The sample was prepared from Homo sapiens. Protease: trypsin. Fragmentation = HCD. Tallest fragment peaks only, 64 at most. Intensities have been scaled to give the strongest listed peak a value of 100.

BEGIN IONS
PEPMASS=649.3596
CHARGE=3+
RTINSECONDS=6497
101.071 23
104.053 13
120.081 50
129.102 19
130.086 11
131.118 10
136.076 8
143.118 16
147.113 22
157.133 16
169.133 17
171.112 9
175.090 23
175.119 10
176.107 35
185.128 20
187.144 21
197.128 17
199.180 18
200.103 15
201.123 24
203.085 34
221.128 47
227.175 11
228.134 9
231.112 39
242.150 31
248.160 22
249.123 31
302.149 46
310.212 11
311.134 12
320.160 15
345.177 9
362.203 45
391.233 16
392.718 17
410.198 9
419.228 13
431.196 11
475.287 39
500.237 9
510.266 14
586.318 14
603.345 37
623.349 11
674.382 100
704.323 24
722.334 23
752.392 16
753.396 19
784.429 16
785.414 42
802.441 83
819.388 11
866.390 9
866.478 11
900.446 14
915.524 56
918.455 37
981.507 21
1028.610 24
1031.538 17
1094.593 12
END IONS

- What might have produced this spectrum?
  #1 FTAVTDSPVLLQAQLNTK | high

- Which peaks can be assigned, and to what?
  101.071 -> imm(Q); 120.081 -> imm(F); 129.102 -> y1-H2O; 130.086 -> y1-NH3; 143.118 -> AV-CO internal; 147.113 -> y1; 169.133 -> PV-CO internal; 171.112 -> AV internal; 197.128 -> PV internal; 199.180 -> LL-CO internal; 200.103 -> QA internal; 201.123 -> VT internal; 221.128 -> a2; 227.175 -> LL internal; 228.134 -> LN internal; 231.112 -> b2-H2O; 242.150 -> LQ internal; 248.160 -> y2; 249.123 -> b2; 302.149 -> b3-H2O; 310.212 -> PVL internal; 320.160 -> b3; 345.177 -> y3-NH3; 362.203 -> y3; 391.233 -> a4; 392.718 -> y7-H2O++; 419.228 -> b4; 475.287 -> y4; 586.318 -> y5-NH3; 603.345 -> y5; 674.382 -> y6; 704.323 -> b7-H2O; 722.334 -> b7; 784.429 -> y7-H2O; 785.414 -> y7-NH3; 802.441 -> y7; 819.388 -> b8; 900.446 -> b9-H2O; 915.524 -> y8; 918.455 -> b9; 1028.610 -> y9; 1031.538 -> b10

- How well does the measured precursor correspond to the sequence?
  Calc. m/z 649.3580, error +2.5 ppm.

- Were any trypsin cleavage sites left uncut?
  There are none.